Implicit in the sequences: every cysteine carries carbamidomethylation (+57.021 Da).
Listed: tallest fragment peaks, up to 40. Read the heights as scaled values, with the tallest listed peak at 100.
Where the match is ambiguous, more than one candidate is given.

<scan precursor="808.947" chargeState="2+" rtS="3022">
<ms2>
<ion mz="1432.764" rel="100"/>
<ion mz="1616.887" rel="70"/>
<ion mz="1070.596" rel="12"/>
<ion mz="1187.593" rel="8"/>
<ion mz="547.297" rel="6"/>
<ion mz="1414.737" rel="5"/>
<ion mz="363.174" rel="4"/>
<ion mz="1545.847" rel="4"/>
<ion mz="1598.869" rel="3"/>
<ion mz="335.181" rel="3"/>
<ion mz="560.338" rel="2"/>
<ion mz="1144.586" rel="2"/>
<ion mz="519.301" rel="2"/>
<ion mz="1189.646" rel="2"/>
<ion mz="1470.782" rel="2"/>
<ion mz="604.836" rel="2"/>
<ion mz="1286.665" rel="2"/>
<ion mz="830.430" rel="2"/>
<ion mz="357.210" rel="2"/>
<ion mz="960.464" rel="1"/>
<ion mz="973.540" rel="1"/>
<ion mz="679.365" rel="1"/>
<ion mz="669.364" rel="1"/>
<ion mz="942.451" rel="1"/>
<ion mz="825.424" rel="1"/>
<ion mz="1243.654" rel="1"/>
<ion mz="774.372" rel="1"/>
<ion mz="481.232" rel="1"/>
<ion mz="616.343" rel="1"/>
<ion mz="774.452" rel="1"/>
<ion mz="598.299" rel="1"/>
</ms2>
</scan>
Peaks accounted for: 560.338 y5, 973.540 y8 +WQV, 1070.596 y9 +P, 1432.764 y13, 1545.847 y14 +I, 547.297 b6, 830.430 b8 +PW, 1144.586 b11 +QVS, 1243.654 b12 +V, 1470.782 b14 +QV, 357.210 y3-NH3, 1189.646 y10-H2O, 519.301 a6, 1616.887 precursor, 363.174 int. PGAH, 598.299 int. PWQVS
Call: AIPGAHPWQVSVQVK (probable)
Modified residues: none | Chemical formula: C75H117N21O19 | Monoisotopic mass: 1615.8835 Da | Share of listed intensity explained: 86% | Bond coverage: 9 of 14 | Neutral mass: 1615.879 Da | Order not shown by the fragments: P3-H6, Q9-V10, Q13-V14

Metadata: The digest was prepared with trypsin. Instrument for these spectra: timsTOF Pro.